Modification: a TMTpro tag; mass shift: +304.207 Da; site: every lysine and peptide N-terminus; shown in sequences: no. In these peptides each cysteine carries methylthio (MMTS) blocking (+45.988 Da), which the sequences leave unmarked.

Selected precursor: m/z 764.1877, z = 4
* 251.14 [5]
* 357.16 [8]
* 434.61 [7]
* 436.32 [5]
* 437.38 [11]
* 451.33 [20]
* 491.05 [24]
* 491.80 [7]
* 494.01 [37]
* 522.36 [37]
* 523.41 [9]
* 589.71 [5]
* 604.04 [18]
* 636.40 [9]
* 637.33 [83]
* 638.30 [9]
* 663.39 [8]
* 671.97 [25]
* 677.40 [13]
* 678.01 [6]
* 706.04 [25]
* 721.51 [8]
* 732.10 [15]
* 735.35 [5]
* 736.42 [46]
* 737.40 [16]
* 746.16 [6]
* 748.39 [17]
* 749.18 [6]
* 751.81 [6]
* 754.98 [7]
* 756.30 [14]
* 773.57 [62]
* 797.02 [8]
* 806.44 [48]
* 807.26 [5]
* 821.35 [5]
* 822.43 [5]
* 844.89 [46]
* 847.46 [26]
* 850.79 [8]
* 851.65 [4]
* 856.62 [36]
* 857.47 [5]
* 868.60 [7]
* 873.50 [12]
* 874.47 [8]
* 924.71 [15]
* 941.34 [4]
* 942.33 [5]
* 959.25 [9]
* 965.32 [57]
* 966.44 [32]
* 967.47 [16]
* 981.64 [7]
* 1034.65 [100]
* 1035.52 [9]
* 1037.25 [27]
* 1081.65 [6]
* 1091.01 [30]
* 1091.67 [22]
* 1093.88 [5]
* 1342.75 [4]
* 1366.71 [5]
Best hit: MKLPQFGISTPGSDLHVN(+0.98)AK [0.98]
Calculated mass: 3052.7201 Da
Mass error: +0.5 ppm
Backbone bonds with an ion: 13 of 19
From protein: Neuroblast differentiation-associated protein AHNAK (AHNAK, Q09666)
Peak assignments: 436.32 -> b1; 437.38 -> y5++; 451.33 -> y1; 494.01 -> y6++; 522.36 -> y2; 523.41 -> y2 M+1; 604.04 -> b5++; 637.33 -> y3; 638.30 -> y3 M+1; 671.97 -> y10++; 677.40 -> b6++; 706.04 -> b7++; 736.42 -> y4; 737.40 -> y4 M+1; 773.57 -> b16+++; 806.44 -> b9++ or b17+++; 844.89 -> b18+++; 847.46 -> b10-H2O++; 856.62 -> b10++; 868.60 -> b2; 873.50 -> y5; 874.47 -> y5 M+1; 924.71 -> y15++ or b12-H2O++; 981.64 -> b3; 1034.65 -> b14++; 1037.25 -> y17++; 1091.01 -> b15++; 1093.88 -> y18++; 1342.75 -> y10

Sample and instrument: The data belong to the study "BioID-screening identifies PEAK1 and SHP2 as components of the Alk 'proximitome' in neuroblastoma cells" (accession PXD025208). Sampled organism(s): Homo sapiens. Recorded for this sample: strain: neuroblastoma cell line expressing inducible ALK-BirA*; material: cells; extract: streptavidin pull-down of biotinylated proteins. Protein cleavage by trypsin. The instrument was Orbitrap Fusion Lumos, and the fragmentation method was CID. Fragments were measured at unit resolution, so match them within 0.5 m/z.